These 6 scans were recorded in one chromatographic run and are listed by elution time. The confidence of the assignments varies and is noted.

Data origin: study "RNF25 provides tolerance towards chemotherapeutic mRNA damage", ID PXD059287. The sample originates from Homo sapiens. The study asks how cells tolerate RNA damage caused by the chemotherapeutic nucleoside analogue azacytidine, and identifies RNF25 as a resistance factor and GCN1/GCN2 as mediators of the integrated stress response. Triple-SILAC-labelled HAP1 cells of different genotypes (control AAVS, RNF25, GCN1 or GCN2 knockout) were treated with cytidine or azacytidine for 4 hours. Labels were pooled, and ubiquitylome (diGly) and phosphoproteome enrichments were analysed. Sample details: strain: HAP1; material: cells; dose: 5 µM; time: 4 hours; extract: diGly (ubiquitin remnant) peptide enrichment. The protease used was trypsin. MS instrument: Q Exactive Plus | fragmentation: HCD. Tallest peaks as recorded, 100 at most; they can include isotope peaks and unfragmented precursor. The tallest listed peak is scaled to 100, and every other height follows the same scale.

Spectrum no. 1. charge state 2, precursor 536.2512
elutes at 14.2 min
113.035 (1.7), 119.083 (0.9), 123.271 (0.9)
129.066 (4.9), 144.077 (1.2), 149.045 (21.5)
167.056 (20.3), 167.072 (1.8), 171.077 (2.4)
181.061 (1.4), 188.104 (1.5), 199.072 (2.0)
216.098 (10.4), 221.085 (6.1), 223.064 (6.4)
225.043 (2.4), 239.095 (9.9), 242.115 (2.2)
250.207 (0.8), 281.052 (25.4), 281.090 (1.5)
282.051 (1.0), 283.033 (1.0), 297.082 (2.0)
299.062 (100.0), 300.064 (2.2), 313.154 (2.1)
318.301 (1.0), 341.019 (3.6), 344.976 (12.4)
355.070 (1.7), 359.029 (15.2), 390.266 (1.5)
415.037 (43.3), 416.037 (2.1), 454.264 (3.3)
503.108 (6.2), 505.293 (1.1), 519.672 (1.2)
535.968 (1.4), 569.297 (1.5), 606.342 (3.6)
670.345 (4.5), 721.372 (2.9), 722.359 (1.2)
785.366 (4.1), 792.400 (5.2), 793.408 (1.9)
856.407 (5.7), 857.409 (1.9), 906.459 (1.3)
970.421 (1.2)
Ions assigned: y2 = 250.207; y4 = 454.264; y5 = 569.297; y6 = 670.345; y7 = 785.366; y8 = 856.407; b2 = 216.098; y4-CH4SO = 390.266; y5-CH4SO = 505.293; y6-CH4SO = 606.342; y7-CH4SO = 721.372; b2-NH3 = 199.072; a2 = 188.104; y8 iso1 = 857.409
What it could be: {"TNADTDGM[Oxidation]VK[Label:2H(4)]": "90%"}
Modified residues: oxidation on M8 and a SILAC label on K10
Theoretical neutral mass: 1070.4852 Da
Explained intensity: 12%
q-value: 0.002
Protein's organism: Homo sapiens
Residues the ladder does not order: T1-N2, G7-M8, V9-K10

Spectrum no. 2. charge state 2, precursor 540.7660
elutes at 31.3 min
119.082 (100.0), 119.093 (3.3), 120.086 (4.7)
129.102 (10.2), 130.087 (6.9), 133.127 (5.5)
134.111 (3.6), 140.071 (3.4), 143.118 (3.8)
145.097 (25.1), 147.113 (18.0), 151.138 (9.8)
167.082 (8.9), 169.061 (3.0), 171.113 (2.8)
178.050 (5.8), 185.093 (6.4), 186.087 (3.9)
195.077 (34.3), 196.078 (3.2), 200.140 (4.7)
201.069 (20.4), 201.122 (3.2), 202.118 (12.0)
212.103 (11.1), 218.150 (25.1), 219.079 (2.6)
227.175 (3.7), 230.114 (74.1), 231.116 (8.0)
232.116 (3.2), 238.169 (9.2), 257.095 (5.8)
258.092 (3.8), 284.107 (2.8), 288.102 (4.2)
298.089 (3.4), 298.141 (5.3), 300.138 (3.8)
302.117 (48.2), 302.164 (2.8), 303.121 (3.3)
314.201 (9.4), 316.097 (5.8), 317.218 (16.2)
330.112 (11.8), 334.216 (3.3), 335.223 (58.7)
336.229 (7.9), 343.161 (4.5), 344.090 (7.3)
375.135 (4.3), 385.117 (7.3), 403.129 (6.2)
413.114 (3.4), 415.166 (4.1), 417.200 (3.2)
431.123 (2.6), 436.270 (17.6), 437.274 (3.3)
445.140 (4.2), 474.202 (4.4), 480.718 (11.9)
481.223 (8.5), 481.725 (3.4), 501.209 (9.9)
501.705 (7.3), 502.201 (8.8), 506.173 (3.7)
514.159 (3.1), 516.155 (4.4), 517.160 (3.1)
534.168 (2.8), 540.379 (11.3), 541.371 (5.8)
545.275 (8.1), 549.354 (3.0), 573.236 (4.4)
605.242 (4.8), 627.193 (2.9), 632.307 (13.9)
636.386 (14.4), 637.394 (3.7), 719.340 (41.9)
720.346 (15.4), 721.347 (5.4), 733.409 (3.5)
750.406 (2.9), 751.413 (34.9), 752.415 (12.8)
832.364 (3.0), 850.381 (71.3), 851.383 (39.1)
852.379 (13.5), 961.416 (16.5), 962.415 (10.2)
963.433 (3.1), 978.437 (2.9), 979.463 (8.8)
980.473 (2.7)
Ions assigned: y1 = 151.138; y2 = 238.169; y3 = 335.223; y4 = 436.270; y5 = 549.354; y6 = 636.386; y7 = 751.413; y8 = 979.463; b2 = 330.112; b3 = 445.140; y1-H2O = 133.127; y1-NH3 = 134.111; y7-H2O = 733.409; b4-H2O = 514.159; a2 = 302.117; internal-C[+125.0477]DS-H2O = 413.114; internal-DSIT = 417.200; internal-C[+125.0477]DS = 431.123; a2 iso1 = 303.121; y3 iso1 = 336.229; y4 iso1 = 437.274; y6 iso1 = 637.394; y7 iso1 = 752.415; y8 iso1 = 980.473
What it could be: {"TC[+125.0477]DSITPSK[+4.0251]": "90%"}
Protein's organism: Homo sapiens

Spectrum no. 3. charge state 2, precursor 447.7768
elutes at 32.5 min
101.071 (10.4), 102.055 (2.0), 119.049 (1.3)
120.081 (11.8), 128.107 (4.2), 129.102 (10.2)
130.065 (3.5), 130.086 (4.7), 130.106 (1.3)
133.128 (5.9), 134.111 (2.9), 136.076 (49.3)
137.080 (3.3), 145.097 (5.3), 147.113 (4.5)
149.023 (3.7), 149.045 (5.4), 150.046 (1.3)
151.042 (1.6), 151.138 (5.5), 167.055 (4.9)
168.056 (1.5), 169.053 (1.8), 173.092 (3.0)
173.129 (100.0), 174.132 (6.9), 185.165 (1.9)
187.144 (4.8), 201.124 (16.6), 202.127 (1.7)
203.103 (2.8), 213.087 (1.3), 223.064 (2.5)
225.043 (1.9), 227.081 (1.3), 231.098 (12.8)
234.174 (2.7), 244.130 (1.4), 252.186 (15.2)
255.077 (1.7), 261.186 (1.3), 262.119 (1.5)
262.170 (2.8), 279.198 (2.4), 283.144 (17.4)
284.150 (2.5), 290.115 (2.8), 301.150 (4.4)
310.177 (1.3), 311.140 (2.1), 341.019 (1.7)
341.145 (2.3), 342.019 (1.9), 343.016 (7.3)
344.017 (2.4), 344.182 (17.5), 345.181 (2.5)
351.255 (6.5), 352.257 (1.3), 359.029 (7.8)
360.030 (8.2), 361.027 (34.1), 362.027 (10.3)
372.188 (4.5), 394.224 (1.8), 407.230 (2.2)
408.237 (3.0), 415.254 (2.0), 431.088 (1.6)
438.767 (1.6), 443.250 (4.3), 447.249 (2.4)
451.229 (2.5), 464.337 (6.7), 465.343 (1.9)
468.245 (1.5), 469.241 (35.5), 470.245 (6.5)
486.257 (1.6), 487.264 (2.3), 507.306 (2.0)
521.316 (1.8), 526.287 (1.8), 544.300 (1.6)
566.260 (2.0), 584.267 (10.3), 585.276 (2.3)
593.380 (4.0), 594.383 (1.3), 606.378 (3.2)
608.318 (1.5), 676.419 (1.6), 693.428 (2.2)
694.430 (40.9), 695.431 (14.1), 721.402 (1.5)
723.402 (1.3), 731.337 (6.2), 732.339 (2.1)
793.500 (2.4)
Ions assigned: y1 = 151.138; y2 = 252.186; y3 = 351.255; y4 = 464.337; y5 = 593.380; y6 = 694.430; y7 = 793.500; b2 = 201.124; b5 = 544.300; y1-H2O = 133.128; y1-NH3 = 134.111; y2-H2O = 234.174; y6-H2O = 676.419; b5-H2O = 526.287; a2 = 173.129; prec-H2O++ = 438.767; internal-TEL = 344.182; internal-VTEL = 443.250; imm. E = 102.055; a2 iso1 = 174.132; b2 iso1 = 202.127; y3 iso1 = 352.257; y4 iso1 = 465.343; y5 iso1 = 594.383; y6 iso1 = 695.431
What it could be: {"TVTELVTK[Label:2H(4)]": "99%"}
Modified residues: a SILAC label on K8
Theoretical neutral mass: 893.5372 Da
Explained intensity: 41%
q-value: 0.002
Protein's organism: Homo sapiens
Residues the ladder does not order: none

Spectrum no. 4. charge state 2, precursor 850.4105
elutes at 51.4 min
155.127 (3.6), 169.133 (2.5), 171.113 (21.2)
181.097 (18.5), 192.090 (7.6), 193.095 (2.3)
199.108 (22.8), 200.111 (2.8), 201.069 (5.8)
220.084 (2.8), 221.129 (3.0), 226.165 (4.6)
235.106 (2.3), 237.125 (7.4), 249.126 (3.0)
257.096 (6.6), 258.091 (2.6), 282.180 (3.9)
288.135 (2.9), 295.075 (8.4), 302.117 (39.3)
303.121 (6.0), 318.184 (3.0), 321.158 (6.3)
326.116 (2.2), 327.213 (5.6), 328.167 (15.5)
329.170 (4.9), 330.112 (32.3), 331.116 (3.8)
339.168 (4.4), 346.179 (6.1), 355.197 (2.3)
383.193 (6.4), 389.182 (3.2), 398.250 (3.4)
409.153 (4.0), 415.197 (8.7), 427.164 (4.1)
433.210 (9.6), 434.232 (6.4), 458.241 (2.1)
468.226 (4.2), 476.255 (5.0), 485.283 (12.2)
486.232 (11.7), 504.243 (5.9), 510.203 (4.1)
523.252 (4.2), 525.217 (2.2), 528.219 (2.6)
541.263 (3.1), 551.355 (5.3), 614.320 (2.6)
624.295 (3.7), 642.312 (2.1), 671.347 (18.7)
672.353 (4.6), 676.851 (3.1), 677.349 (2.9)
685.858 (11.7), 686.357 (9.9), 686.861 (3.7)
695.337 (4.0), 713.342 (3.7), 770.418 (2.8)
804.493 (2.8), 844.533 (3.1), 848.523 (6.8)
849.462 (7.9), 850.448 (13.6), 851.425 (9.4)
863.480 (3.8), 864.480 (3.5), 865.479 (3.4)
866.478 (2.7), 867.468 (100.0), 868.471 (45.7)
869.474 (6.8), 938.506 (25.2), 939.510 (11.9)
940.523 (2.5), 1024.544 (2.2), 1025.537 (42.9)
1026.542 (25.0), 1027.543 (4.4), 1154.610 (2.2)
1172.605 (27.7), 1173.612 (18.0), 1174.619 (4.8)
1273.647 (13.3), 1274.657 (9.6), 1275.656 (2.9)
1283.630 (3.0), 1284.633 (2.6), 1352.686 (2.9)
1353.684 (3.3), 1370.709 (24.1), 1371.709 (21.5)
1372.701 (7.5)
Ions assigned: y1 = 155.127; y2 = 226.165; y3 = 327.213; y4 = 398.250; y5 = 485.283; y6 = 614.320; y7 = 671.347; y8 = 770.418; y9 = 867.468; y10 = 938.506; y11 = 1025.537; y12 = 1172.605; y13 = 1273.647; y14 = 1370.709; y14++ = 685.858; b2 = 330.112; b3 = 427.164; b4 = 528.219; y14-H2O = 1352.686; y14-NH3 = 1353.684; y14-H2O++ = 676.851; b3-H2O = 409.153; b4-H2O = 510.203; a2 = 302.117; internal-PT-CO = 171.113; internal-PT-H2O = 181.097; internal-PT = 199.108; internal-TF-CO = 221.129; internal-FS = 235.106; internal-TF = 249.126; internal-C[+125.0477]P = 326.116; internal-PTF-H2O = 328.167; internal-PTF = 346.179; internal-SAPV = 355.197; internal-PVGE = 383.193; internal-PTFS = 433.210; internal-PTFSA = 504.243; internal-PVGESA = 541.263; internal-PT iso1 = 200.111; a2 iso1 = 303.121; internal-PTF-H2O iso1 = 329.170; b2 iso1 = 331.116; y7 iso1 = 672.353; y14-H2O++ iso1 = 677.349; y14++ iso1 = 686.357; y14++ iso2 = 686.861; y9 iso1 = 868.471; y9 iso2 = 869.474; y10 iso1 = 939.510; y11 iso1 = 1026.542; y11 iso2 = 1027.543; y12 iso1 = 1173.612; y12 iso2 = 1174.619; y13 iso1 = 1274.657; y13 iso2 = 1275.656; y14 iso1 = 1371.709; y14 iso2 = 1372.701
What it could be: {"TC[+125.0477]PTFSAPVGESATAK[+8.0142]": "90%"}
Protein's organism: Homo sapiens

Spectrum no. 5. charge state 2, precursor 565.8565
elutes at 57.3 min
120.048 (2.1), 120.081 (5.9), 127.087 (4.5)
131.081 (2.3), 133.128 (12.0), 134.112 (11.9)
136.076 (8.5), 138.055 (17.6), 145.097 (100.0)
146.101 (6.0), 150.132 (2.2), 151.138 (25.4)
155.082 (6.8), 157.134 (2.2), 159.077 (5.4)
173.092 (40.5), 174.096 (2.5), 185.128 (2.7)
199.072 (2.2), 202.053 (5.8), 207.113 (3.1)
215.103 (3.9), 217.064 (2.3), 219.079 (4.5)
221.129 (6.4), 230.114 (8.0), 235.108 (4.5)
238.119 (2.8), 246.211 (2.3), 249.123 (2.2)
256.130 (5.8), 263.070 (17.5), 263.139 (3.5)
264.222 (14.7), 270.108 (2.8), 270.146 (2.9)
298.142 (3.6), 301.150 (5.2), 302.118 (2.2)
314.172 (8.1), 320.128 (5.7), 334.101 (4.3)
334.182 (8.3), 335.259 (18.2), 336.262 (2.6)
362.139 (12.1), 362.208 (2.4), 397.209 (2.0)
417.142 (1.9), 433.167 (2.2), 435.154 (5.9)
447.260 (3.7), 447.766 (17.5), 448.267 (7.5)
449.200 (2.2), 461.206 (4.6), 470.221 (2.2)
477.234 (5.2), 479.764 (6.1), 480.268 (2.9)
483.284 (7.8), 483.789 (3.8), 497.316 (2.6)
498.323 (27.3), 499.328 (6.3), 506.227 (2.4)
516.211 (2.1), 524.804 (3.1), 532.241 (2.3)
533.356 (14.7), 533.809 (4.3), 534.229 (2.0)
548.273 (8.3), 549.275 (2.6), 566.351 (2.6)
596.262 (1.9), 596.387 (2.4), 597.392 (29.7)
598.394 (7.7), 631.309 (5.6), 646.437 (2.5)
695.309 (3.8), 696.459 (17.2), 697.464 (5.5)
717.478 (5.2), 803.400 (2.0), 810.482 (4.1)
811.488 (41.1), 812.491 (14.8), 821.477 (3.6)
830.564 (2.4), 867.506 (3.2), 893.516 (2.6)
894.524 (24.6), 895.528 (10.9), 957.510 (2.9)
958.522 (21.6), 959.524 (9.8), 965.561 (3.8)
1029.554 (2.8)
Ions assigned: y5 = 533.356; y6 = 646.437; y7 = 717.478; y8 = 830.564; b2 = 159.077; b3 = 230.114; b4 = 301.150; a2 = 131.081
What it could be: {"SAAAIALPPIAK[Label:13C(6)15N(2)]": "45%", "other": "55%"}

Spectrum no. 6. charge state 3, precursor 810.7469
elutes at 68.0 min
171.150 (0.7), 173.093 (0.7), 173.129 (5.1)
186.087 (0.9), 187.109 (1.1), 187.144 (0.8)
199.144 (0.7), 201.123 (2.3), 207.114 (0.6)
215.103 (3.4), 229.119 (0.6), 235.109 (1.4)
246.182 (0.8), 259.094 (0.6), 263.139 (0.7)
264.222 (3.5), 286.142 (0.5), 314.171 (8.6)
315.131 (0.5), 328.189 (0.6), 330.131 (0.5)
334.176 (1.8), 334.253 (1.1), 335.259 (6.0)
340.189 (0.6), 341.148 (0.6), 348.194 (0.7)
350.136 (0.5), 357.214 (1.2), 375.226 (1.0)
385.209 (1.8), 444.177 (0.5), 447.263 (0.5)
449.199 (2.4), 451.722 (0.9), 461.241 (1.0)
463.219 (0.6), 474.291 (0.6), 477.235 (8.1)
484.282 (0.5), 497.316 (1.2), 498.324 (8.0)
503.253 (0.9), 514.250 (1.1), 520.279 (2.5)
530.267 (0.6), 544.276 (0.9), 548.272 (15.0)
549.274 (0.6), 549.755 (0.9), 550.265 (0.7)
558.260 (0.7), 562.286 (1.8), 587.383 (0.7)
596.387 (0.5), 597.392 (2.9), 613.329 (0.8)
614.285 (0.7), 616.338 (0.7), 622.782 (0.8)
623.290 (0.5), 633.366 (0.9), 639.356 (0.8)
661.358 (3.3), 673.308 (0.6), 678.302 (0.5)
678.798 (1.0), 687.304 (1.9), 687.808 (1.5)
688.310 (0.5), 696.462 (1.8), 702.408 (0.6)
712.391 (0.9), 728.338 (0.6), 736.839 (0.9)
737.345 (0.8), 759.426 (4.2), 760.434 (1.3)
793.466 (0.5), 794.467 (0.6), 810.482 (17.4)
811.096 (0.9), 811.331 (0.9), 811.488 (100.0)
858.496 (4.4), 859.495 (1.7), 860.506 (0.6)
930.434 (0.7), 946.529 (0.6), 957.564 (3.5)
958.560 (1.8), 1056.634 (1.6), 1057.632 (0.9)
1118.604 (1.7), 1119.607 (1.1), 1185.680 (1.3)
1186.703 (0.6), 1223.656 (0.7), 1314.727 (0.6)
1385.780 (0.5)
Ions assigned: y2 = 246.182; y3 = 375.226; y4 = 474.291; y5 = 587.383; y6 = 702.408; y7 = 759.426; y8 = 858.496; y9 = 957.564; y10 = 1056.634; y11 = 1185.680; y12 = 1314.727; y13 = 1385.780; b4 = 558.260; b7 = 930.434; b10++ = 622.782; b11++ = 687.304; b12++ = 736.839; y3-H2O = 357.214; b9-NH3++ = 549.755; b11-H2O++ = 678.302; b11-NH3++ = 678.798; b12-NH3++ = 728.338; b11++ iso1 = 687.808; b11++ iso2 = 688.310; b12++ iso1 = 737.345; y7 iso1 = 760.434; y8 iso1 = 859.495; y8 iso2 = 860.506; y9 iso1 = 958.560; y10 iso1 = 1057.632
What it could be: {"EGEK[GG]MQINAEEVVVGDLVEVK isolated at M+1": "98%"}
Modified residues: a diglycine remnant of ubiquitin on K4
Theoretical neutral mass: 2428.2156 Da
Explained intensity: 14%
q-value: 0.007
Protein's organism: Homo sapiens
Residues the ladder does not order: E1-K4, M5-I7, V20-K21